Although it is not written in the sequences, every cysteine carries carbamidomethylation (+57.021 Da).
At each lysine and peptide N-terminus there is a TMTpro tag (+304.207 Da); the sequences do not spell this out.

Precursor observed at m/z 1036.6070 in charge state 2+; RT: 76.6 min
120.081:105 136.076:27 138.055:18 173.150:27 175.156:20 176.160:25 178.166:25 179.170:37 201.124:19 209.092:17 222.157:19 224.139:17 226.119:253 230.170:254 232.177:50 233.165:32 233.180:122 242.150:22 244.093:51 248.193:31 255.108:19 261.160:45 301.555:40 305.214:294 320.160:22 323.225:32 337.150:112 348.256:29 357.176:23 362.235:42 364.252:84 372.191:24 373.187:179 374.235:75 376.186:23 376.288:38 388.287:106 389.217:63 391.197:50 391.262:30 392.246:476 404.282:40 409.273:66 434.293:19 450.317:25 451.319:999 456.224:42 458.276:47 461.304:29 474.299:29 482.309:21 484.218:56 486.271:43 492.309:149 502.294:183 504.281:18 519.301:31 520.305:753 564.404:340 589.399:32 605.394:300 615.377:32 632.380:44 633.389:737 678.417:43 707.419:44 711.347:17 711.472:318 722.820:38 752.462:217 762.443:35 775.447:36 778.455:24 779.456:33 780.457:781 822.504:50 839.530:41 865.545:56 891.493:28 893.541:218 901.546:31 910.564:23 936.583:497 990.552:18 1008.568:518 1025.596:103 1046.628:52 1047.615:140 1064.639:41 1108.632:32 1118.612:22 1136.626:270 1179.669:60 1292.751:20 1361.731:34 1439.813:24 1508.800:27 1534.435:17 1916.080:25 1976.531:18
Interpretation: SQLFIDQPQFLK (confidence 0.99)
Calculated monoisotopic mass: 2071.1963 Da
Mass error: +1.5 ppm
Explained intensity: 79%
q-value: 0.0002
Protein: Teneurin transmembrane protein 3 (Tenm3, A0ABK0M886)
Measured neutral mass: 2071.199 Da
Order not fixed by the main ion series: none
Ion assignments:
120.081	F immonium
226.119	QP internal
233.165	LF-CO internal
242.150	QL internal
244.093	DQ internal
261.160	LF internal
305.214	tag ion
357.176	IDQ internal
364.252	a(1)
373.187	PQF internal
376.186	FID internal
389.217	QLF internal
392.246	b(1)
434.293	y(1)-NH3
451.319	y(1)
486.271	PQFL internal
492.309	a(2)
502.294	b(2)-H2O
520.305	b(2)
564.404	y(2)
605.394	a(3)
615.377	b(3)-H2O
633.389	b(3)
711.472	y(3)
752.462	a(4)
762.443	b(4)-H2O
780.457	b(4)
822.504	y(4)-NH3
839.530	y(4)
865.545	a(5)
893.541	b(5)
936.583	y(5)
990.552	b(6)-H2O
1008.568	b(6)
1047.615	y(6)-NH3
1064.639	y(6)
1108.632	a(7)
1118.612	b(7)-H2O
1136.626	b(7)
1179.669	y(7)
1292.751	y(8)
1361.731	b(9)
1439.813	y(9)
1508.800	b(10)

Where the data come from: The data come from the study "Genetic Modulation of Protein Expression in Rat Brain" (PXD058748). This sample is of Rattus norvegicus origin. Conditions of this sample: material: whole brain. Digestion enzyme: trypsin. Which instrument and fragmentation? Orbitrap Fusion and HCD.